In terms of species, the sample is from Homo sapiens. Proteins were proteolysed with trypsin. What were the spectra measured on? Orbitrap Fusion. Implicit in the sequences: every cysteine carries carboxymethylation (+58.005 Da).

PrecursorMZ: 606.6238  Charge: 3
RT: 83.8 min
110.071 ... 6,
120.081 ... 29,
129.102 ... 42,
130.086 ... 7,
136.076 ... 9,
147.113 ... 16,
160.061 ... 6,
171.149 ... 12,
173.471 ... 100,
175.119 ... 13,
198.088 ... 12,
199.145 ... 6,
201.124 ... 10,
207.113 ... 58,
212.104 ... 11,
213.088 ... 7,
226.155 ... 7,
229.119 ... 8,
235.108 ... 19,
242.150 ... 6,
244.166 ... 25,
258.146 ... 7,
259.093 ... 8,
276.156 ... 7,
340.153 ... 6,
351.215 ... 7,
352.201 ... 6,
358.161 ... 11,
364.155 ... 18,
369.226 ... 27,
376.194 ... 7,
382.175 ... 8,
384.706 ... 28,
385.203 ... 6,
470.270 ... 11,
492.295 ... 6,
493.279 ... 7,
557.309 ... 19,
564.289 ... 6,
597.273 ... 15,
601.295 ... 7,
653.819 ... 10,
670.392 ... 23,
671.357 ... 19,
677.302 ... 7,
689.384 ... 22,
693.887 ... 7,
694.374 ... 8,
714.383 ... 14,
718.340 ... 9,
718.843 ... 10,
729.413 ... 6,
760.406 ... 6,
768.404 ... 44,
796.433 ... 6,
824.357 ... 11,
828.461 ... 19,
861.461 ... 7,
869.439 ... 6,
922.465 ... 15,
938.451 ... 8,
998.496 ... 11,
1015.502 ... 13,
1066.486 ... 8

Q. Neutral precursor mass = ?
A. The neutral mass is 1816.850 Da, from (m/z − 1.00728) × 3.

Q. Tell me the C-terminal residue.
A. Residue: arginine (R).

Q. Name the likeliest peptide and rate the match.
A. SFEVEEVETPNSTPPR
Estimated confidence: secure
Lower-ranked matches: -

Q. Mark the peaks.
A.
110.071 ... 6 unknown,
120.081 ... 29 immonium F,
129.102 ... 42 unknown,
130.086 ... 7 unknown,
136.076 ... 9 unknown,
147.113 ... 16 unknown,
160.061 ... 6 unknown,
171.149 ... 12 unknown,
173.471 ... 100 unknown,
175.119 ... 13 y1+,
198.088 ... 12 unknown,
199.145 ... 6 unknown,
201.124 ... 10 unknown,
207.113 ... 58 a2+,
212.104 ... 11 unknown,
213.088 ... 7 unknown,
226.155 ... 7 unknown,
229.119 ... 8 unknown,
235.108 ... 19 b2+,
242.150 ... 6 unknown,
244.166 ... 25 unknown,
258.146 ... 7 unknown,
259.093 ... 8 unknown,
276.156 ... 7 unknown,
340.153 ... 6 int(EVE-H2O),
351.215 ... 7 y3-H2O+,
352.201 ... 6 y3-NH3+,
358.161 ... 11 int(EVE),
364.155 ... 18 b3+,
369.226 ... 27 y3+,
376.194 ... 7 y7-NH3++,
382.175 ... 8 unknown,
384.706 ... 28 y7++,
385.203 ... 6 unknown,
470.270 ... 11 y4+,
492.295 ... 6 unknown,
493.279 ... 7 unknown,
557.309 ... 19 y5+,
564.289 ... 6 unknown,
597.273 ... 15 unknown,
601.295 ... 7 unknown,
653.819 ... 10 unknown,
670.392 ... 23 unknown,
671.357 ... 19 y6+,
677.302 ... 7 unknown,
689.384 ... 22 unknown,
693.887 ... 7 unknown,
694.374 ... 8 unknown,
714.383 ... 14 unknown,
718.340 ... 9 unknown,
718.843 ... 10 y13-H2O++,
729.413 ... 6 unknown,
760.406 ... 6 unknown,
768.404 ... 44 y7+,
796.433 ... 6 unknown,
824.357 ... 11 unknown,
828.461 ... 19 unknown,
861.461 ... 7 unknown,
869.439 ... 6 y8+,
922.465 ... 15 unknown,
938.451 ... 8 unknown,
998.496 ... 11 y9+,
1015.502 ... 13 unknown,
1066.486 ... 8 unknown

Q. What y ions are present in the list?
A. y1, y3, y4, y5, y6, y7, y8 and y9.

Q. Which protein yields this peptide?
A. Septin-9 (SEPTIN9, Q9UHD8), residues 30 to 45.

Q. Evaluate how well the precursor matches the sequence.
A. The calculated value is m/z 606.6233, and the resulting error is +0.9 ppm.

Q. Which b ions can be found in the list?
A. b2 and b3.